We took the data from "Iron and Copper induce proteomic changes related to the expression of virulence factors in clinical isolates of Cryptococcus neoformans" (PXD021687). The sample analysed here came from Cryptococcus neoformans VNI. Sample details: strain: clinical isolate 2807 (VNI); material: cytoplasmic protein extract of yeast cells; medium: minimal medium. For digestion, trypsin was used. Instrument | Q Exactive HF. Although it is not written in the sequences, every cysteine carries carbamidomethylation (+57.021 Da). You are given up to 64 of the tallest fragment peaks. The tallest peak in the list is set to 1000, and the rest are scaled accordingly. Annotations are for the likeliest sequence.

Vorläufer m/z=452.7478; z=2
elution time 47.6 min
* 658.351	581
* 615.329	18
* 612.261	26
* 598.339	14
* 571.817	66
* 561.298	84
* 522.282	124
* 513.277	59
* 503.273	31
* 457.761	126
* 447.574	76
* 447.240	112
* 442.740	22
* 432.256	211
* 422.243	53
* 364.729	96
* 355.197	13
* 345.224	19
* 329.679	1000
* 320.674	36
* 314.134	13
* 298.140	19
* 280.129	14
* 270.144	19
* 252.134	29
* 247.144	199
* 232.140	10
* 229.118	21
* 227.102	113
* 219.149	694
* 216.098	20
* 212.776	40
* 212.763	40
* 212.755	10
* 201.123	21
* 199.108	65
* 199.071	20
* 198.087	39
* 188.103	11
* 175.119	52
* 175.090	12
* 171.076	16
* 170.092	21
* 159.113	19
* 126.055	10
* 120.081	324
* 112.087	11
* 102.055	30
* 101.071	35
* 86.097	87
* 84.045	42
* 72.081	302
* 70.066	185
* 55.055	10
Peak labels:
mz,ion
175.119,y1
232.140,y2
345.224,y3
432.256,y4
561.298,y5
658.351,y6
329.679,y6++
247.144,b2
320.674,y6-H2O++
219.149,a2
199.108,int. PE-CO
201.123,int. SI
227.102,int. PE
314.134,int. PES
70.066,immonium P
72.081,immonium V
84.045,immonium E-H2O
86.097,immonium L/I
102.055,immonium E
112.087,immonium R-NH3
120.081,immonium F
Potential peptides: {"FVPESIGR": "99%"}
Modifications: none
Calculated monoisotopic mass: 903.4814 Da
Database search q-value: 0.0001
Organism: Cryptococcus neoformans
Observed mass: 903.481 Da